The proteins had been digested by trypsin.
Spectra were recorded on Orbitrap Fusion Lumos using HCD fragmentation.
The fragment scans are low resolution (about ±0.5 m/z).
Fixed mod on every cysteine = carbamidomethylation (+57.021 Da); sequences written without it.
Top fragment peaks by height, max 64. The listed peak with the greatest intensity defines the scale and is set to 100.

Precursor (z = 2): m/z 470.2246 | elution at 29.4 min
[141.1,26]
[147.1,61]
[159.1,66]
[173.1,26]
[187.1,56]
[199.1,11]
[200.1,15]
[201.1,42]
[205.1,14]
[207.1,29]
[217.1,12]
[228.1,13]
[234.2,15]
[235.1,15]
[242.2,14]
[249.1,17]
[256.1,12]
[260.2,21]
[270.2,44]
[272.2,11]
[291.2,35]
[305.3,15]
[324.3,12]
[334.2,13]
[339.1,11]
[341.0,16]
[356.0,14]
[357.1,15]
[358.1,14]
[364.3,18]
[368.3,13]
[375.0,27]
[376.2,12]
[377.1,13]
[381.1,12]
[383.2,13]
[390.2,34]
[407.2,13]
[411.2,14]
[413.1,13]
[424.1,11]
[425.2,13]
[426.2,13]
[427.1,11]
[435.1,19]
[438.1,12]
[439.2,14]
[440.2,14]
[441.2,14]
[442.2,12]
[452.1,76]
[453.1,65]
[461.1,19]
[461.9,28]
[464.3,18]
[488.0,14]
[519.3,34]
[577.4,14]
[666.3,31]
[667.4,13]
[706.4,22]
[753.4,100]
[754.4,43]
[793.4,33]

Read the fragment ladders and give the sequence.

Since the precursor at m/z 470.2246 has charge 2+, its neutral mass is 938.435 Da.

The y ladder begins at 19.018 (water plus a proton) and is read from the C-terminus:
y1 147.1: +128.1 = K/Q
y2 234.2: +87.1 = S
y3 291.2: +57.0 = G
y4 390.2: +99.0 = V
y5 519.3: +129.1 = E
y6 666.3: +147.0 = F
y7 753.4: +87.1 = S
MH+ exceeds the last y ion by 186.0, corresponding to a gap that may be W, or A + D, or E + G, or S + V (this step gives no order)

The b series goes from the N-terminus, and its starting value is a proton (1.007):
b 187.1: +186.1 = a gap that may be W, or A + D, or E + G, or S + V (this step gives no order)
b 706.4: +519.3 = a gap that this step does not resolve
b 793.4: +87.0 = S
MH+ - H2O - last b ion: 128.0 = K/Q

So far the sequence reads <186.1>SFEVGS(K/Q), with masses in place of the unread parts.

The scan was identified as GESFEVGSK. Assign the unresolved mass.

The gap of 186.1 is GE, calculated 186.064.
The whole peptide comes to 938.435 Da, against 938.435 measured.

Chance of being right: 0.99
Peaks accounted for: 147.1 (y1+), 159.1 (a2+), 187.1 (b2+), 217.1 (y2-NH3+), 234.2 (y2+), 256.1 (b3-H2O+), 260.2 (y5++), 291.2 (y3+), 390.2 (y4+), 519.3 (y5+), 666.3 (y6+), 667.4 (y6+ M+1), 706.4 (b7+), 753.4 (y7+), 754.4 (y7+ M+1), 793.4 (b8+)